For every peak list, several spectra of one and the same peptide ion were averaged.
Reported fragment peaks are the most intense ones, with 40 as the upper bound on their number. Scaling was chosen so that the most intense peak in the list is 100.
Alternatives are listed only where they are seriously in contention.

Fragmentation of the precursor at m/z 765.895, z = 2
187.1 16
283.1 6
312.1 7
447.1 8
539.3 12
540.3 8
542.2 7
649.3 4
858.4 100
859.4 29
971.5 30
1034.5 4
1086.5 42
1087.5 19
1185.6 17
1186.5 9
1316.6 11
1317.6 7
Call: ITMVDLPLGATEDR, fairly confident, 90%
Elemental formula: C65H111N17O23S | Calculated monoisotopic mass: 1529.7759 Da | Share of listed intensity explained: 86%
Marked peaks: 858.4 is y8; 1086.5 is y10; 971.5 is y9; 859.4 is y8+i; 1087.5 is y10+i; 1185.6 is y11; 187.1 is a2; 1316.6 is y12; 1186.5 is y11+i; 542.2 is b5-H2O; 1317.6 is y12+i

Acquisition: The sample was obtained from Zea mays. For these spectra the fragmentation method was HCD. The fragment scans are low resolution (about ±0.5 m/z).